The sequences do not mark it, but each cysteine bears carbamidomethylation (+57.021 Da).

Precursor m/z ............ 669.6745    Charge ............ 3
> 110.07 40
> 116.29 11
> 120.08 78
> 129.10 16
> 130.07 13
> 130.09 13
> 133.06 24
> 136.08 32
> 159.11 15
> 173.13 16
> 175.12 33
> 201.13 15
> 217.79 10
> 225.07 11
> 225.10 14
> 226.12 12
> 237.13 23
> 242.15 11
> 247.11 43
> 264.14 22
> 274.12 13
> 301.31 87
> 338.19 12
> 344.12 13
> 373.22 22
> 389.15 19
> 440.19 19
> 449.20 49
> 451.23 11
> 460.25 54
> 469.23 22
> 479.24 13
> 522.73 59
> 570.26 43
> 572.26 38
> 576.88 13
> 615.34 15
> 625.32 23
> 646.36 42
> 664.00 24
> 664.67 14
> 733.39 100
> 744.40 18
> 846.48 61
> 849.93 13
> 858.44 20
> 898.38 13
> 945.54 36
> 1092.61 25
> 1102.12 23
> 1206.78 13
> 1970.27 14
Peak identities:
y1: 175.12
y3: 373.22
y4: 460.25
y6: 646.36
y7: 733.39
y8: 846.48
y9: 945.54
y10: 1092.61
y11^2: 615.34
y16^2: 858.44
y16-NH3^2: 849.93
b2-H2O: 274.12
b3-NH3: 389.15
b8-NH3: 898.38
b8-H2O^2: 449.20
b9-H2O^2: 522.73
b10-H2O^2: 572.26
a2: 264.14
parent-NH3^3: 664.00
LS-CO internal: 173.13
LS internal: 201.13
SH internal: 225.10
LSH internal: 338.19
immonium H: 110.07
immonium F: 120.08
immonium Y: 136.08
Shortlist:
1. QYNDGLSHFVISSVSPTR, 99%
Elemental formula: C88H135N25O29
Mass error: +7.9 ppm
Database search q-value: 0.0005
Organism: Homo sapiens
Precursor neutral mass: 2006.002 Da

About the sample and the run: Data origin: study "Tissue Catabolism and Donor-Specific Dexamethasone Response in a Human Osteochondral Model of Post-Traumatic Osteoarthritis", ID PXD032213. Species: Homo sapiens. The sample: material: explant culture medium; clinical group: normal (Collins grade 0-1); treatment: mechanical injury + TNF-alpha/IL-6/sIL-6R; dose: 60% strain impact; 25 ng/mL TNF-alpha + 50 ng/mL IL-6 + 250 ng/mL sIL-6R; time: pooled medium days 3-21; medium: low-glucose phenol red-free DMEM. Digest: trypsin. Fragmentation by HCD; spectra measured on Q Exactive HF-X.